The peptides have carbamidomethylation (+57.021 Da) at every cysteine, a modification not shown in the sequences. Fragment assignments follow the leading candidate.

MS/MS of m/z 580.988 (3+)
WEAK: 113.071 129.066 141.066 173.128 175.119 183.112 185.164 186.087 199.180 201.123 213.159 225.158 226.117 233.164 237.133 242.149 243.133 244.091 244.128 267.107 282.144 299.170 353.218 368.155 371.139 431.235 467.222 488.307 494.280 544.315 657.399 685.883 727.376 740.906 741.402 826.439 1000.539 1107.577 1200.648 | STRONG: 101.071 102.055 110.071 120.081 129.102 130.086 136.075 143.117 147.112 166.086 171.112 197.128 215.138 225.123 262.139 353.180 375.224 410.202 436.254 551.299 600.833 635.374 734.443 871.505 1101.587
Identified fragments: y1 147.112; y2 262.139; y3 375.224; y4 488.307; y5 635.374; y6 734.443; y7 871.505; y7^2 436.254; y8 1000.539; y9 1101.587; y9^2 551.299; y10 1200.648; y10^2 600.833; y12^2 685.883; b2 243.133; y1-H2O 129.102; y1-NH3 130.086; y2-H2O 244.128; y13-H2O^2 740.906; b2-H2O 225.123; b3-H2O 353.180; b4-H2O 410.202; a1 102.055; a2 215.138; internal GL-CO 143.117; internal GL 171.112; internal VT-CO 173.128; internal VT-H2O 183.112; internal LV-CO 185.164; internal QG 186.087; internal VT 201.123; internal LV 213.159; internal HV 237.133; internal LQ 242.149; internal EH 267.107; internal LQG 299.170; internal TEH 368.155; internal VTEH 467.222; Q immonium 101.071; H immonium 110.071; F immonium 120.081
Ranking:
#1 ELQGLVTEHVFLLDK | confident, 99%
Monoisotopic mass: 1739.9458 Da | Cleavages seen: 12 of 14 | Neutral mass: 1739.942 Da

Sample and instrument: The sample material stems from Homo sapiens. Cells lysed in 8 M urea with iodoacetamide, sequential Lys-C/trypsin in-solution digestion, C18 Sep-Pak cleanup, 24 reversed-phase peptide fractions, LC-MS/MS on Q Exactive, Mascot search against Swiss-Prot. Which fragmentation method? HCD.